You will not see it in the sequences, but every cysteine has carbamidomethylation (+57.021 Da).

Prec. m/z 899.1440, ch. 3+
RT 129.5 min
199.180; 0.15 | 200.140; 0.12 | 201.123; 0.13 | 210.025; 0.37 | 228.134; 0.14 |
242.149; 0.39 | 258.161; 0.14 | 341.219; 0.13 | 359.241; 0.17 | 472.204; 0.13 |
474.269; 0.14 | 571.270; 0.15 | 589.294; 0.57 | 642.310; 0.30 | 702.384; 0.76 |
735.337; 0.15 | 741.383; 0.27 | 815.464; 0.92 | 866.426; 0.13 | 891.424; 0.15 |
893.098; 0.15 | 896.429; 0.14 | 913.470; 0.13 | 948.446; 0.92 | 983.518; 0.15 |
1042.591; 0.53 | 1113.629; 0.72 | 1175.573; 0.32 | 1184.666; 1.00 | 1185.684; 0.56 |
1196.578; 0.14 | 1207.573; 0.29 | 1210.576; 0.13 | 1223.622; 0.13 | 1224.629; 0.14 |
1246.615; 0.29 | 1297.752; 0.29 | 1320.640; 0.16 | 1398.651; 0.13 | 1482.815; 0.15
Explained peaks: 359.241: y3 +IAR, 474.269: y4 +D, 589.294: y5 +D, 702.384: y6 +L, 815.464: y7 +L, 1042.591: y9 +NL, 1113.629: y10 +A, 1184.666: y11 +A, 1297.752: y12 +I, 242.149: b3 +AVA, 341.219: b4 +V, 571.270: b6 +DD, 642.310: b7 +A, 741.383: b8 +V, 200.140: int(NL-CO), 228.134: int(NL)
Suggested sequence: AVAVDDAVWNTAGGAIAANLLLDDIAR
Confidence in the match: 99%
Modifications: none
Precursor error: +4.6 ppm
Cleavages seen: 14 of 26
Order taken from the database: A1-A3, W9-A15, N19-L20, I25-R27

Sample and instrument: The protease here was trypsin. Instrument for these spectra: Q Exactive.